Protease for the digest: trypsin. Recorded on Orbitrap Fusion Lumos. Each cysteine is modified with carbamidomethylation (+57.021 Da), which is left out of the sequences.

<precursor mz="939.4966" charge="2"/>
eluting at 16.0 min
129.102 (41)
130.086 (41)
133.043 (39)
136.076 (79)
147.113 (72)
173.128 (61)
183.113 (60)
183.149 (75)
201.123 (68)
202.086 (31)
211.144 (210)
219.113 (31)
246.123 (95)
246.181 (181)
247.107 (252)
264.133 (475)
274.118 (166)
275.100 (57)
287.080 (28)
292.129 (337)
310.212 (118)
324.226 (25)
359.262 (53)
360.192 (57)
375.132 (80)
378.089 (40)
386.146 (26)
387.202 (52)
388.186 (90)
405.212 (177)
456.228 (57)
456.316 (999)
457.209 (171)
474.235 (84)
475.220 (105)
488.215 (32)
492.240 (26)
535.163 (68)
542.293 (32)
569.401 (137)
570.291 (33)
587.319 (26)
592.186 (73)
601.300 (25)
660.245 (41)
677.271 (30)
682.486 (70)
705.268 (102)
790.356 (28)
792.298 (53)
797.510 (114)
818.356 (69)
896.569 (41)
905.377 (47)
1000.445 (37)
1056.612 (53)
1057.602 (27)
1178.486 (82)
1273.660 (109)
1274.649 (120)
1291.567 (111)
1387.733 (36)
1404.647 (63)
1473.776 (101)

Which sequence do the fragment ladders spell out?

Charge 2+ and m/z 939.4966 put the neutral mass of the precursor at 1876.979 Da.

In the y series, reading runs from the C-terminus and begins at water plus a proton (19.018):
y1 147.113: +128.095 = K
y2 246.181: +99.068 = V
y3 359.262: +113.081 = L/I
y4 456.316: +97.054 = P
y5 569.401: +113.085 = L/I
y6 682.486: +113.085 = L/I
y7 797.510: +115.024 = D
y9 1056.612: +259.102 = possibly C(+57.02) + V, or M + Q (order not shown)
y11 1273.660: +217.048 = possibly C(+57.02) + G (order not shown)
y13 1473.776: +200.116 = possibly L/I + S, or T + V (order not shown)
What remains between the final y ion and the whole peptide (MH+)? 404.21 = an open gap

In the b series, reading runs from the N-terminus and begins at a proton (1.007):
b2 292.129: +291.122 = possibly Q + Y (order not shown)
b3 405.212: +113.083 = L/I
b4 492.240: +87.028 = S

Joining the ladders at b 492.240 and y 1273.660: 113.09 = L/I

Partial sequence: {291.122}LSL{217.048}{259.102}DLLPLVK. Each L may be isoleucine.

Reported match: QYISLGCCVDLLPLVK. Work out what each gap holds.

QY weighs 291.122, for the gap of 291.122.
GC(cam) weighs 217.052, for the gap of 217.048.
C(cam)V weighs 259.099, for the gap of 259.102.
Its calculated mass is 1876.979 Da, and the precursor gives 1876.979.

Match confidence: 0.99
Assignments: 129.102 [y1-H2O], 130.086 [y1-NH3], 133.043 [imm. C(cam)], 136.076 [imm. Y], 147.113 [y1], 173.128 [IS-CO internal], 183.113 [IS-H2O internal], 183.149 [LP-CO internal], 201.123 [IS internal], 211.144 [LP internal], 246.181 [y2], 264.133 [a2], 274.118 [b2-H2O], 275.100 [b2-NH3], 292.129 [b2], 310.212 [PLV internal], 324.226 [LLP internal], 359.262 [y3], 375.132 [CVD internal], 378.089 [GCC internal], 387.202 [b3-H2O], 388.186 [b3-NH3], 405.212 [b3], 456.316 [y4], 474.235 [b4-H2O], 475.220 [b4-NH3], 488.215 [CVDL internal], 492.240 [b4], 535.163 [CCVD internal], 569.401 [y5], 587.319 [b5-H2O], 682.486 [y6], 797.510 [y7], 1056.612 [y9], 1178.486 [b10-H2O], 1273.660 [y11], 1291.567 [b11-H2O], 1473.776 [y13]